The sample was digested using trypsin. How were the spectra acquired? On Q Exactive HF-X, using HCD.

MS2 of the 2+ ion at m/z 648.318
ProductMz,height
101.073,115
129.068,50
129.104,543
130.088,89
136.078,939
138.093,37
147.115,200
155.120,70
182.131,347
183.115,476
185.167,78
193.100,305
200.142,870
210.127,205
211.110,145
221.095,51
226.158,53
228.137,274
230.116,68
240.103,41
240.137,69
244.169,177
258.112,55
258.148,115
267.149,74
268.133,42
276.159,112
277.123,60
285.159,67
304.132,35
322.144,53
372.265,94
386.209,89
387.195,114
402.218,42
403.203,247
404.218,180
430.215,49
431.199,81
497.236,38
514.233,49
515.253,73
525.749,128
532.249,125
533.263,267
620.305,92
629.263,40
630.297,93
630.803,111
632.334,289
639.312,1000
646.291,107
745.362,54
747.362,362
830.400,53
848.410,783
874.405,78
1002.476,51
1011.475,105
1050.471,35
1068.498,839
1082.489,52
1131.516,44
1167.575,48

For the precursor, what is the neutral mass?
The neutral mass is 1294.621 Da, from (m/z − 1.00728) × 2.

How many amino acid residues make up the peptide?
A total of 11 residues.

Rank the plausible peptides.
QVGYTDVEQEK, 0.99

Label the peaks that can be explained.
mz,ion
101.073,a1
129.104,y1-H2O
130.088,y1-NH3
136.078,imm(Y)
147.115,y1
193.100,int(GY-CO)
200.142,a2
210.127,b2-H2O
211.110,b2-NH3
221.095,int(GY)
228.137,b2
230.116,int(EQ-CO)
240.103,int(EQ-H2O)
258.112,int(EQ)
258.148,y2-H2O
267.149,b3-H2O
268.133,b3-NH3
276.159,y2
285.159,b3
304.132,int(GYT-H2O)
322.144,int(GYT)
386.209,y3-H2O
387.195,y3-NH3
404.218,y3
430.215,b4-H2O
431.199,b4-NH3
497.236,y8-H2O++
515.253,y4-H2O
525.749,y9-H2O++
532.249,b5-NH3
533.263,y4
632.334,y5
639.312,precursor-H2O++
646.291,b6-H2O
745.362,b7-H2O
747.362,y6
830.400,y7-H2O
848.410,y7
874.405,b8-H2O
1011.475,y8
1068.498,y9
1131.516,b10-H2O
1167.575,y10

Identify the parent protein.
Trehalose 6-phosphate phosphorylase (C122C_1552, A0ABM9V721, Leuconostoc gasicomitatum), residues 530 to 540; number of other genes with the same peptide: 1.

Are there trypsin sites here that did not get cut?
It has none.

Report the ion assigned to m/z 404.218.
The signal at m/z 404.218 corresponds to y3, namely the last 3 residues (QEK), charge 1+.